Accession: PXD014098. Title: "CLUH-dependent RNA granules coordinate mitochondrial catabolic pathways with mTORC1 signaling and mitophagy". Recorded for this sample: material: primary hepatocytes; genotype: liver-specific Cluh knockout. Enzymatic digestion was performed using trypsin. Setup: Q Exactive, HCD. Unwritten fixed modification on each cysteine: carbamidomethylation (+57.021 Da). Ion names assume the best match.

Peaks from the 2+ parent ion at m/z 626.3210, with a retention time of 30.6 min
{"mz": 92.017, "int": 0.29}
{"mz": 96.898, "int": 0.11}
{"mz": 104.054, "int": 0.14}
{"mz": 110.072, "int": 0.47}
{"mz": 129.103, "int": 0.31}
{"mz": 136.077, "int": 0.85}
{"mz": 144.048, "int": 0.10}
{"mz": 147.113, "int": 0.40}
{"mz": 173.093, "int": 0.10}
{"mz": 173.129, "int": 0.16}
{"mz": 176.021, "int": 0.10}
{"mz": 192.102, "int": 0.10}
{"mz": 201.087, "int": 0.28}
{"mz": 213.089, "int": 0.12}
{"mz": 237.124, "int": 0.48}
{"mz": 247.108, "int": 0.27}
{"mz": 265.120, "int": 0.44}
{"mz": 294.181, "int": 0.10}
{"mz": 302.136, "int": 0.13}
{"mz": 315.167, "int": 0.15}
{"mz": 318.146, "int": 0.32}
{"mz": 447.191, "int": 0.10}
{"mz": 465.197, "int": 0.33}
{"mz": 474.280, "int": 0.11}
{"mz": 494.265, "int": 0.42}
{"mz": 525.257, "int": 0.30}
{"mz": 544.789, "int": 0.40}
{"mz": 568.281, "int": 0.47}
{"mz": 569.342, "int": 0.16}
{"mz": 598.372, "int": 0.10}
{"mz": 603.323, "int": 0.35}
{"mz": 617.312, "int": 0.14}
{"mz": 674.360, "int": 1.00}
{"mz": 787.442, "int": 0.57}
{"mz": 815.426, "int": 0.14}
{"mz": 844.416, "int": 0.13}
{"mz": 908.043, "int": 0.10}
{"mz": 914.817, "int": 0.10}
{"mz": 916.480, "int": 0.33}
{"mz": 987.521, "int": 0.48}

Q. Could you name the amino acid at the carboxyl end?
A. That is lysine (K).

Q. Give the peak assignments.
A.
147.113: y1 +K
474.280: y4 +NRG
603.323: y5 +E
674.360: y6 +A
787.442: y7 +I
916.480: y8 +E
987.521: y9 +A
494.265: y9(2+)
544.789: y10(2+) +T
265.120: b2 +YT
465.197: b4 +AE
129.103: y1-18
247.108: b2-18
318.146: b3-18
447.191: b4-18
237.124: a2
617.312: prec-18(2+)
173.093: int. TA
201.087: int. AE
302.136: int. TAE
136.077: imm Y

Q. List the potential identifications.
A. YTAEIAENRGK 99%

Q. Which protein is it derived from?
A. Receptor-type tyrosine-protein phosphatase eta (Ptprj, Q64455), residues 959 to 969.

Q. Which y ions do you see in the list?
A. y1, y4, y5, y6, y7, y8, y9 and y10.

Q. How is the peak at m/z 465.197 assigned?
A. The ion at m/z 465.197 is b4, corresponding to the first 4 residues (YTAE), charge 1+.

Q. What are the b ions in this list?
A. b2 and b4.